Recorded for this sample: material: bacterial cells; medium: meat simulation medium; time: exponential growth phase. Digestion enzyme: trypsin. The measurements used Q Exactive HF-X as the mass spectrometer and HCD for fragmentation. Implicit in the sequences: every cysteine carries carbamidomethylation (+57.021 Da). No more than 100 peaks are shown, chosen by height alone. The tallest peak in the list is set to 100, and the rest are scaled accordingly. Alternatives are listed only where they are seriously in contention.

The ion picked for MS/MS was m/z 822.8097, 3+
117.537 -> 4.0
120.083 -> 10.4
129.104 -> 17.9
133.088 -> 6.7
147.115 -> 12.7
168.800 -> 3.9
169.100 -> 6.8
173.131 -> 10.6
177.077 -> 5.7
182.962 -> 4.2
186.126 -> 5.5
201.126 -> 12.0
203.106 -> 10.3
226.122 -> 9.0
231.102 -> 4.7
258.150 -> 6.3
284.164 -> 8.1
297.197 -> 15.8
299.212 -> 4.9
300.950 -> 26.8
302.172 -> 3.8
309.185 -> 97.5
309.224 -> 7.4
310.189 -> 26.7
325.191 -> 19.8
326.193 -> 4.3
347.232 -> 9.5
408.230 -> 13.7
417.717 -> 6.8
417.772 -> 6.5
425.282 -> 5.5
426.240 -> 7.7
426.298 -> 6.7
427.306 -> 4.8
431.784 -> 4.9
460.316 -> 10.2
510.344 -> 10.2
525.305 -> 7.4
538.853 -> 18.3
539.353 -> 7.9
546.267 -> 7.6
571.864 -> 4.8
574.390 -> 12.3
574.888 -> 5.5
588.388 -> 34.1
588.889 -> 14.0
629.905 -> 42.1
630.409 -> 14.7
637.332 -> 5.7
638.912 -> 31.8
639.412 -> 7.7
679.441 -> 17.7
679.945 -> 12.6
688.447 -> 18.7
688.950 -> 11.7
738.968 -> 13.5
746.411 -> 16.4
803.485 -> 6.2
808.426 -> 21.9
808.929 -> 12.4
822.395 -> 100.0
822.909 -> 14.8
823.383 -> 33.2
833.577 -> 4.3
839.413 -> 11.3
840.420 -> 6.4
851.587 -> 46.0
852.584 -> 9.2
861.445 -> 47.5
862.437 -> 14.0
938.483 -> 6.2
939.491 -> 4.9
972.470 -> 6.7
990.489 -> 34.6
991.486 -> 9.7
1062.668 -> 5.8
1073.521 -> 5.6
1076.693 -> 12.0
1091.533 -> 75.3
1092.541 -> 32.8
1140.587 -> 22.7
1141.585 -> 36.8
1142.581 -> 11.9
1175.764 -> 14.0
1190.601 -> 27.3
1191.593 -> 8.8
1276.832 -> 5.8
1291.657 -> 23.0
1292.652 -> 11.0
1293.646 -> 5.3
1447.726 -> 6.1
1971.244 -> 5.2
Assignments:
m/z 147.115: y1
m/z 347.232: y3
m/z 460.316: y4
m/z 746.411: y7
m/z 861.445: y8
m/z 990.489: y9
m/z 1091.533: y10
m/z 546.267: y10²⁺
m/z 1190.601: y11
m/z 1291.657: y12
m/z 1447.726: y14
m/z 808.426: y16²⁺
m/z 299.212: b3
m/z 851.587: b8
m/z 426.298: b8²⁺
m/z 510.344: b10²⁺
m/z 1076.693: b11
m/z 538.853: b11²⁺
m/z 1175.764: b12
m/z 588.388: b12²⁺
m/z 1276.832: b13
m/z 638.912: b13²⁺
m/z 688.447: b14²⁺
m/z 738.968: b15²⁺
m/z 803.485: b16²⁺
m/z 129.104: y1-H2O
m/z 972.470: y9-H2O
m/z 1073.521: y10-H2O
m/z 637.332: y12-H2O²⁺
m/z 833.577: b8-H2O
m/z 417.772: b8-NH3²⁺
m/z 629.905: b13-H2O²⁺
m/z 679.441: b14-H2O²⁺
m/z 169.100: int(PA)
m/z 173.131: int(VT-CO)
m/z 186.126: int(GK)
m/z 201.126: int(VT)
m/z 203.106: int(TE-CO)
m/z 226.122: int(PAG)
m/z 231.102: int(TE)
m/z 258.150: int(GVT)
m/z 284.164: int(TVT-H2O)
m/z 302.172: int(TVT)
m/z 325.191: int(PAGV)
m/z 425.282: int(PITI)
m/z 426.240: int(PAGVT)
m/z 326.193: int(PAGV)+i
m/z 539.353: b11²⁺+i
m/z 588.889: b12²⁺+i
m/z 630.409: b13-H2O²⁺+i
m/z 639.412: b13²⁺+i
m/z 679.945: b14-H2O²⁺+i
m/z 688.950: b14²⁺+i
m/z 808.929: y16²⁺+i
m/z 852.584: b8+i
m/z 991.486: y9+i
m/z 1092.541: y10+i
m/z 1292.652: y12+i
m/z 1293.646: y12+2i
Proposed peptides:
1. IGKKPITIPAGVTVTEN[Deamidated]GNDITVK - very strong
Modified residues: deamidation on N17; Elemental formula: C109H188N28O36; Monoisotopic mass: 2465.3741 Da; Precursor mass error: +13.4 ppm; Cleavages seen: 13 of 23; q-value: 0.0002